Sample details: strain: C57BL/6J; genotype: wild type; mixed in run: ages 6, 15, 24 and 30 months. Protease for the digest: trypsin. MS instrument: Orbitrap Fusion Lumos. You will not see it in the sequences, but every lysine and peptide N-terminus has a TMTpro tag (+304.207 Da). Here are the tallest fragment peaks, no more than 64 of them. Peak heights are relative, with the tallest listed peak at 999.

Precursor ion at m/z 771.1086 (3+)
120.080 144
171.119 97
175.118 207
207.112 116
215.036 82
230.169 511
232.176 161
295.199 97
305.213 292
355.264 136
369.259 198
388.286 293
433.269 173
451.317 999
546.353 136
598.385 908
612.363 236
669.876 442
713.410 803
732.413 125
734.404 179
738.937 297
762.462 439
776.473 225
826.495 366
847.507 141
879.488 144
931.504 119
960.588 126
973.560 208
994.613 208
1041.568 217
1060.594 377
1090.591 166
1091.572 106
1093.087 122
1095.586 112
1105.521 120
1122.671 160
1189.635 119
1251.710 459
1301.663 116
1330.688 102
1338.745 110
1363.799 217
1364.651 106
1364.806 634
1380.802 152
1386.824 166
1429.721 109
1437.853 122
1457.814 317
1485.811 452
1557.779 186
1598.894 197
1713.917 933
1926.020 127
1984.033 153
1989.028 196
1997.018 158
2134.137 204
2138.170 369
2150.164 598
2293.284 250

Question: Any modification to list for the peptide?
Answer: Negative.

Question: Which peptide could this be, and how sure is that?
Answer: {"KQEQESFLDFK": "99%"}

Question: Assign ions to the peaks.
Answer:
F immonium 120.080
tag ion 305.213
b1++ 369.259
y1 451.317
y2 598.385
b6++ 669.876
y3 713.410
b7-H2O++ 734.404
y4 826.495
y5 973.560
b3 994.613
y6 1060.594
b4 1122.671
y7 1189.635
b5 1251.710
b6 1338.745
y9-NH3 1429.721
a7 1457.814
b7 1485.811
y10-NH3 1557.779
b8 1598.894
b9 1713.917